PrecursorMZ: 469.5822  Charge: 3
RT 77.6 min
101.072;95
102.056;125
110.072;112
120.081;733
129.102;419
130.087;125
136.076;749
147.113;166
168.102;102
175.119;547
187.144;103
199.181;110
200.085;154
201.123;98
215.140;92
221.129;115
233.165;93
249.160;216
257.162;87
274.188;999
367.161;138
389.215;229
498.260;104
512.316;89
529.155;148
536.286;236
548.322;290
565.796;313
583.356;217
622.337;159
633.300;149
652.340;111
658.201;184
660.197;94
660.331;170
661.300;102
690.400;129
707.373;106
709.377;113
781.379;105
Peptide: YLDNLKQEIDR
ID confidence: probable
PTMs: none; Theoretical neutral mass: 1405.7201 Da; Precursor error: +3.3 ppm; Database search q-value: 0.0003; Protein match: Pre-mRNA-splicing factor SNU114 (SNU114, P36048); Residues: 177-187; Species: Saccharomyces cerevisiae; Neutral mass: 1405.725 Da; Stretches of unproven order: D3-K6, Q7-D10
Annotation: 136.076 immonium Y, 175.119 y1, 565.796 y9^2, 249.160 a2, 660.331 y5, 622.337 y10^2, 102.056 immonium E, 101.072 immonium Q

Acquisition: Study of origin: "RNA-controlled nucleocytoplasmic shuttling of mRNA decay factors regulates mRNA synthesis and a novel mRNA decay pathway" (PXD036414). The sample was sourced from Saccharomyces cerevisiae. Conditions of this sample: treatment: anti-FLAG pull-down (bait Xrn1-FLAG); extract: SDS-PAGE in-gel tryptic digest. The sample was digested using trypsin. The instrument was Q Exactive, and the fragmentation method was HCD.